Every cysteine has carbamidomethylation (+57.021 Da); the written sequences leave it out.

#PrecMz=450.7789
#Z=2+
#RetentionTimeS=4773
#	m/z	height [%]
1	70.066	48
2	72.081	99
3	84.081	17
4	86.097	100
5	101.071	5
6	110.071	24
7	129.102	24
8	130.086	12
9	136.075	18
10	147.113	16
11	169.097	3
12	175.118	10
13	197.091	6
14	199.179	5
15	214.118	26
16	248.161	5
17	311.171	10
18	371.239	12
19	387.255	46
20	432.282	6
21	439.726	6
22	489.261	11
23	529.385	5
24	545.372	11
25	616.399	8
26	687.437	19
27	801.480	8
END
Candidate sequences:
- VNAAIALTK (prob. 99%)
PTMs: none | Elemental formula: C40H73N11O12 | Intensity explained: 64% | Cleavages seen: 7 of 8 | Source protein: Nucleosidase (PP_3254, Q88HU9) | Taxon: Pseudomonas putida | Measured neutral mass: 899.543 Da | Order taken from the database: A6-L7
Interpreted peaks: 72.081 Imm-V, 84.081 Imm-K-NH3, 86.097 Imm-L/I, 129.102 y1-H2O, 130.086 y1-NH3, 147.113 y1, 197.091 b2-NH3, 214.118 b2, 248.161 y2, 432.282 y4, 545.372 y5, 616.399 y6, 687.437 y7, 801.480 y8

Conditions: The sample was taken from Pseudomonas putida KT2440. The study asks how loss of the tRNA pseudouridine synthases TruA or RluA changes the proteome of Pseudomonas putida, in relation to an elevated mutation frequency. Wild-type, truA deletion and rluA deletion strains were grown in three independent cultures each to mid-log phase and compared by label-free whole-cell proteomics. The protease here was trypsin. The measurements were made on LTQ Orbitrap XL.